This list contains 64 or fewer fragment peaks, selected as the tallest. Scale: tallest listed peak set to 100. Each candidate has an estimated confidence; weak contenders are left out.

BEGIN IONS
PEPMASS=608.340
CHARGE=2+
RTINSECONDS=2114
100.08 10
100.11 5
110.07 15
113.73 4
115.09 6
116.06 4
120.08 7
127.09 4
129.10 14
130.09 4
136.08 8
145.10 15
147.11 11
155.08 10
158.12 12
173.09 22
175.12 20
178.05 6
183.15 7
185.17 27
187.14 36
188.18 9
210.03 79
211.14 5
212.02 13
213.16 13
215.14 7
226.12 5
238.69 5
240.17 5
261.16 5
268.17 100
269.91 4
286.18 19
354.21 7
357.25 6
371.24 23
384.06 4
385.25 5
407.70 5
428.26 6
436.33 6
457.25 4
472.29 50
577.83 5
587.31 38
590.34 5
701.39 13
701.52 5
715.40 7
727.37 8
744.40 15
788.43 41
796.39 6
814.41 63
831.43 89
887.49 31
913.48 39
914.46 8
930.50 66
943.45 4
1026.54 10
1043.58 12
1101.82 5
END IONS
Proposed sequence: ATIVSR[Deamidated]DTPVR - 0.90
Mods: citrullination on R6
Formula: C51H90N16O18
Calculated mass: 1214.6619 Da
Matched intensity: 63%
Bonds covered: 8 of 10
Neutral mass: 1214.665 Da
Order taken from the database: A1-T2, P9-V10
Assignments: 145.10 a2 | 155.08 b2-H2O | 173.09 b2 | 175.12 y1 | 185.17 int IV-CO | 187.14 int TI-CO | 213.16 int IV | 215.14 int TI | 268.17 b3-H2O | 286.18 b3 | 354.21 y3-NH3 | 357.25 a4 | 371.24 y3 | 385.25 b4 | 407.70 y7-NH3^2 | 457.25 y8-NH3^2 | 472.29 y4 | 587.31 y5 | 727.37 b7-NH3 | 744.40 y6 | 814.41 y7-NH3 | 831.43 y7 | 913.48 y8-NH3 | 930.50 y8 | 1043.58 y9

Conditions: Peptides were produced with trypsin as the protease. These are HCD spectra acquired on Q Exactive.